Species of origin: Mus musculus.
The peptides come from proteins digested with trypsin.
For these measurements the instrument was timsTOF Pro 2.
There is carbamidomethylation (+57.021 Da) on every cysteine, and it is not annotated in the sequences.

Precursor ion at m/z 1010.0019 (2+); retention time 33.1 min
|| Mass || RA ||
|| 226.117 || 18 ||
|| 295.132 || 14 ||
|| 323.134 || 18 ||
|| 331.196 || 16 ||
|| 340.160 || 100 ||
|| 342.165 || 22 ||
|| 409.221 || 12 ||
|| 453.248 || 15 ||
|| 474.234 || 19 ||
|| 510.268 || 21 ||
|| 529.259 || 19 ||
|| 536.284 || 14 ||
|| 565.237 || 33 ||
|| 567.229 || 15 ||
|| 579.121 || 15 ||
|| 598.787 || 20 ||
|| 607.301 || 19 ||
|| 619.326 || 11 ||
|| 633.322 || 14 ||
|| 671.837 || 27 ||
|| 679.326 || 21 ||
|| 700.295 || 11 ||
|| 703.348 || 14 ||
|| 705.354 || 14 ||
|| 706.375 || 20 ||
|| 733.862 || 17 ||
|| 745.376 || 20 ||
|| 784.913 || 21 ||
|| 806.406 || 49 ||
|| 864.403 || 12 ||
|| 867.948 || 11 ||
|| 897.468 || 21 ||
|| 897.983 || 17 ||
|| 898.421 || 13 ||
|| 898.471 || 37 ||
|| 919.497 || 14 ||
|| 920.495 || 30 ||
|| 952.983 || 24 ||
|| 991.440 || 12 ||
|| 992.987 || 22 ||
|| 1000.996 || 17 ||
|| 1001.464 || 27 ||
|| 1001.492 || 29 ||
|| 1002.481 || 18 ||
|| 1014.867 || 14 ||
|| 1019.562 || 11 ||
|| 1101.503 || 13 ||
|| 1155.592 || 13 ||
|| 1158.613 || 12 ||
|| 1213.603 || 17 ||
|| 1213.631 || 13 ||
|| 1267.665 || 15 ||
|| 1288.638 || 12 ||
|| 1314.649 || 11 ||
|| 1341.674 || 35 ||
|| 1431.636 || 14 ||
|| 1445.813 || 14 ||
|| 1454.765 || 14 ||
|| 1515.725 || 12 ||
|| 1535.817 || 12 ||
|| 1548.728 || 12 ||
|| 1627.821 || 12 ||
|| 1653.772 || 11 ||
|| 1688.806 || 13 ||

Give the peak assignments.
y3 (331.20) | y6 (705.35) | y7 (806.41) | y8 (919.50) | y12 (1341.67) | y13 (1454.77) | y14++ (784.91) | y16++ (897.47) | b3 (323.13) | b5 (565.24) | b11 (1213.60) | b11++ (607.30) | b12 (1314.65) | b15 (1688.81) | b11-NH3++ (598.79) | precursor-H2O++ (1001.00) | precursor-NH3++ (1001.49) | int(NPQ) (340.16) | int(PQNI) (453.25) | int(VLTC) (474.23) | int(PQNIG) (510.27)

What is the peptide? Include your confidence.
{"(-17.03)-QNPQNIGEHVLTCTLSPK": "99%"}

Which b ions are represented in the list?
b3, b5, b11, b12 and b15.

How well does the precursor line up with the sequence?
The computed m/z is 1010.0018; the error is therefore +0.1 ppm.

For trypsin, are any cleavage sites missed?
No missed sites.

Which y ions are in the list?
y3, y6, y7, y8, y12, y13, y14 and y16.